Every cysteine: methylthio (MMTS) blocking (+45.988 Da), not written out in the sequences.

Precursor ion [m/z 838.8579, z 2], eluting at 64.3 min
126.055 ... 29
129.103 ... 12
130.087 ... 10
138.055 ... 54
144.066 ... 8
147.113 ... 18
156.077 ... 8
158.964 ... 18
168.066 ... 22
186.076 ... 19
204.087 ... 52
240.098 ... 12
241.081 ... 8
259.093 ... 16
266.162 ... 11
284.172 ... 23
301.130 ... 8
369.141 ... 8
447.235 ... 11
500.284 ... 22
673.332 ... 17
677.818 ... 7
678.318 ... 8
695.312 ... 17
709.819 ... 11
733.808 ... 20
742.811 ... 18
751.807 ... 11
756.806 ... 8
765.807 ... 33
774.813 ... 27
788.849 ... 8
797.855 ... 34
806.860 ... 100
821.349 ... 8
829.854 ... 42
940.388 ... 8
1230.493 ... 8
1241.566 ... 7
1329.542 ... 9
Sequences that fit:
#1 EEVCM[+15.9949]SLKPEYHK plus a sodium ion in place of a proton (+21.982 Da), site not determined [40%]
Measured neutral mass: 1675.701 Da
Ions assigned:
806.860 → parent-CH4SO(2+)
829.854 → parent-H2O(2+)
765.807 → b12(2+)
284.172 → y2
147.113 → y1
695.312 → y5
259.093 → b2
129.103 → y1-H2O
266.162 → y2-H2O
709.819 → y11(2+)
447.235 → y3
130.087 → y1-NH3
1329.542 → b11-CH4SO
756.806 → b12-H2O(2+)
678.318 → y11-CH4SO(2+) iso1
241.081 → b2-H2O
1230.493 → b10
677.818 → y11-CH4SO(2+)

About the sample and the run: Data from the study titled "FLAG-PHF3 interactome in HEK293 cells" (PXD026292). The analysed material came from Homo sapiens. Experimental condition: strain: HEK293T; material: cells (anti-FLAG immunoprecipitate); time: 48 h after transfection. Peptides were generated by digestion with trypsin. Acquisition: HCD on Q Exactive.